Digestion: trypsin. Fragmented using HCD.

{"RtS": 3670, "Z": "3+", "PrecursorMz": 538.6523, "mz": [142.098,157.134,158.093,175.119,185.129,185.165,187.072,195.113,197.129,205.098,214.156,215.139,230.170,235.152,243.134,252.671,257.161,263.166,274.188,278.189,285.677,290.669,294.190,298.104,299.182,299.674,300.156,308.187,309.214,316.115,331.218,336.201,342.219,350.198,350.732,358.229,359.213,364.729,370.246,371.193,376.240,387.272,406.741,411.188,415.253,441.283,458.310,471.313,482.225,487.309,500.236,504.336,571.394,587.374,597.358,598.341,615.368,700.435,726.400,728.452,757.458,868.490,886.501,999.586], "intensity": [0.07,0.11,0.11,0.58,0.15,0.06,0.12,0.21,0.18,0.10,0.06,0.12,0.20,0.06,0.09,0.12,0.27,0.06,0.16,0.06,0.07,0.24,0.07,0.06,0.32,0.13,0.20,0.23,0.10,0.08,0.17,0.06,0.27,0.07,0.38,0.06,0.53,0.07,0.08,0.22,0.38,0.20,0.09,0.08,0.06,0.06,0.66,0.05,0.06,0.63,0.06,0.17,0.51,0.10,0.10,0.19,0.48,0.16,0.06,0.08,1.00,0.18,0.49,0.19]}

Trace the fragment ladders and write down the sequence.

The precursor's neutral mass is 1612.935 Da, given m/z 538.6523 and charge 3+.

y ions in order from the C-terminus, measured from water plus a proton (19.018):
y1 175.119: +156.101 = R
y2 274.188: +99.069 = V
y3 387.272: +113.084 = L/I
y4 458.310: +71.038 = A
y5 571.394: +113.084 = L/I
y6 700.435: +129.041 = E
y7 757.458: +57.023 = G
y8 886.501: +129.043 = E
y9 999.586: +113.085 = L/I
Mass difference, last y ion to MH+: 614.36 = residues left unassigned

b ions, from the N-terminus, starting at a proton (1.007):
b2 487.309: +486.302 = a mass that would fit E + K(+229.16)
b3 615.368: +128.059 = Q
b4 728.452: +113.084 = L/I

These singly charged ions give only part of the sequence: [486.302]QLEGELALVR. I and L are not distinguished.

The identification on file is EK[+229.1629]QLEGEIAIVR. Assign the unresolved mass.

EK[+229.1629] accounts for the 486.302 gap (calc. 486.300).
Its calculated mass is 1612.935 Da, and the precursor gives 1612.935.

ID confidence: confident
Labelled peaks: 757.458 (y(7)+); 458.310 (y(4)+); 487.309 (b(2)+); 175.119 (y(1)+); 571.394 (y(5)+); 886.501 (y(8)+); 615.368 (b(3)+); 299.182 (b(3)-H2O++); 257.161 (y(2)-NH3+); 308.187 (b(3)++); 371.193 (internal-QLE); 300.156 (internal-LEG); 230.170 (intact tag); 387.272 (y(3)+); 999.586 (y(9)+); 598.341 (b(3)-NH3+); 868.490 (y(8)-H2O+); 274.188 (y(2)+); 700.435 (y(6)+); 185.129 (internal-IA); 299.674 (b(3)-NH3++); 187.072 (internal-EG); 215.139 (internal-LE-CO); 158.093 (y(1)-NH3+); 157.134 (internal-IA-CO); 597.358 (b(3)-H2O+); 587.374 (a(3)+); 243.134 (internal-LE); 316.115 (internal-EGE); 370.246 (y(3)-NH3+); 728.452 (b(4)+); 364.729 (b(4)++); 441.283 (y(4)-NH3+); 298.104 (internal-EGE-H2O); 235.152 (b(2)-H2O++)